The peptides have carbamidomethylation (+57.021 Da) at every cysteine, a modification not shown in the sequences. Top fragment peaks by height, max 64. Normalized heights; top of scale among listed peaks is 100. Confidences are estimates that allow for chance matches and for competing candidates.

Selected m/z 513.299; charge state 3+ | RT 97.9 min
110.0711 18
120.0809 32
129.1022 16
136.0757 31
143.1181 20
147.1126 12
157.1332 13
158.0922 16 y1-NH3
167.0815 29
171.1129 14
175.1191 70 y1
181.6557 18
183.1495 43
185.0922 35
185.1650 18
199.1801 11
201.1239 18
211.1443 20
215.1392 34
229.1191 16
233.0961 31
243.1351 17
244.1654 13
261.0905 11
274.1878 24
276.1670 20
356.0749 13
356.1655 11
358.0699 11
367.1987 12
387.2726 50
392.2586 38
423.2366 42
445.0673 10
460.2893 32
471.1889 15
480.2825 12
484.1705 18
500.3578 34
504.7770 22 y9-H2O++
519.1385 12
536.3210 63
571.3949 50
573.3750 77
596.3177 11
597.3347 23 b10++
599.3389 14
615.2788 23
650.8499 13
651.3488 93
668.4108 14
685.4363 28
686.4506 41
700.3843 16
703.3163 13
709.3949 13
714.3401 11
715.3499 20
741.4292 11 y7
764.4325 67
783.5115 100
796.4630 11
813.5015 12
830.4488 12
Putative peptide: IRELERPLADVAR
Conf.: fairly high, 90%
Molecular formula: C66H116N22O20
Theoretical neutral mass: 1536.8736 Da
Backbone bonds with an ion: 3 of 12
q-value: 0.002
Organism: Mycobacterium tuberculosis
Stretches of unproven order: I1-R6, P7-D10, V11-A12

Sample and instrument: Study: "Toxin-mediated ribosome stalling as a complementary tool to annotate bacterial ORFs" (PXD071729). Taxonomy: Mycobacterium tuberculosis H37Rv. Proteolysis was carried out with trypsin. Mass spectrometer: Orbitrap Eclipse.